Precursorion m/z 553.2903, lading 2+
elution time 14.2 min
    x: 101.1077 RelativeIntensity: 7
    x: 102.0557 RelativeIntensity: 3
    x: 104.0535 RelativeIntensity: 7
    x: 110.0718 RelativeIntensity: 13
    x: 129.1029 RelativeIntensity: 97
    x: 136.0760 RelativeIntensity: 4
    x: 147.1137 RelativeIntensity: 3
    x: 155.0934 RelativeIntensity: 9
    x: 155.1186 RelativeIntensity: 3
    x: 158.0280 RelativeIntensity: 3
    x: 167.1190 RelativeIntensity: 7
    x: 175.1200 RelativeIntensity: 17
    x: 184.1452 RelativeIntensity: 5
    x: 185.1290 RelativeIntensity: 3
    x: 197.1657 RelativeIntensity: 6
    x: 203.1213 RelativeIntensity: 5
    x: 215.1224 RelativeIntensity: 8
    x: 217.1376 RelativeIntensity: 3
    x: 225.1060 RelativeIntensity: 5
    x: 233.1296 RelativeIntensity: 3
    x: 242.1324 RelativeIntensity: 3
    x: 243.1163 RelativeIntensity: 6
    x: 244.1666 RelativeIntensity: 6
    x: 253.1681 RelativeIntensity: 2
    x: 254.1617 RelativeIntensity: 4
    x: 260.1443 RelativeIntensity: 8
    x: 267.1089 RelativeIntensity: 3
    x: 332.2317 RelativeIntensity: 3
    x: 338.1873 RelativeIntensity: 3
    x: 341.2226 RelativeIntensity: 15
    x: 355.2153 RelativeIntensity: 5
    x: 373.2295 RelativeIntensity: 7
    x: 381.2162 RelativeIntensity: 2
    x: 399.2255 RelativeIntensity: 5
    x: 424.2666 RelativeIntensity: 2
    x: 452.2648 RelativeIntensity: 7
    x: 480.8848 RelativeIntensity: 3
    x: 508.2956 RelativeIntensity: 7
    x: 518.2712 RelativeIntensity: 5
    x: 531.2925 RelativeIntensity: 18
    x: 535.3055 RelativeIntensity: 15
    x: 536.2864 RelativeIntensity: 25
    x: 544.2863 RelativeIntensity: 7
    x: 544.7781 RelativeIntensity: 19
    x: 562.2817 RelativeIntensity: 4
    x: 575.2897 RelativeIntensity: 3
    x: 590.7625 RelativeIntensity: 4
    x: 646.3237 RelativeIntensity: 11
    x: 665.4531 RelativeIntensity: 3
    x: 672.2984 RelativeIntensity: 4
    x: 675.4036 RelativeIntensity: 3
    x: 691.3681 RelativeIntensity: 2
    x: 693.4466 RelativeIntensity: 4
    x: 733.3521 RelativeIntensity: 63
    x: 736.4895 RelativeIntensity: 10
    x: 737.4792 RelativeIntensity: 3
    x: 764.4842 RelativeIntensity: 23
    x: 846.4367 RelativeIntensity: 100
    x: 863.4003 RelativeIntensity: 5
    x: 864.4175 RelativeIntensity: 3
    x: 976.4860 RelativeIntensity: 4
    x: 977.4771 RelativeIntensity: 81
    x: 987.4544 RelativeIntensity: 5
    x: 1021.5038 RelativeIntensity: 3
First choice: KMISDNLER
Match confidence: high
Next best: none found
Mods: none
Molecular formula: C45H80N14O16S
Calculated mass: 1104.5597 Da
Share of listed intensity explained: 50%
Bonds covered: 6 of 8
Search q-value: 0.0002
Precursor neutral mass: 1104.566 Da
Annotated peaks: y1 at 175.1200, y4 at 531.2925, y5 at 646.3237, y6 at 733.3521, y7 at 846.4367, y8 at 977.4771, b2 at 260.1443, b3 at 373.2295, b5 at 575.2897, b2-H2O at 242.1324, b2-NH3 at 243.1163, b3-H2O at 355.2153, a1 at 101.1077, prec-H2O(2+) at 544.2863, prec-NH3(2+) at 544.7781, Imm-E at 102.0557, Imm-M at 104.0535
Probably mixed in: LRPGVAVAPPK (2+), giving y1 at 147.1137, y2 at 244.1666, y3 at 341.2226, b4 at 424.2666, b7 at 693.4466, b8 at 764.4842

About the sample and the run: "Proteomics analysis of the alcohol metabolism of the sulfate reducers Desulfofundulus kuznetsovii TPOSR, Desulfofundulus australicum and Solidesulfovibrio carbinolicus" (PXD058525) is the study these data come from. Enzyme: trypsin. Measured on Orbitrap Exploris 480 (HCD).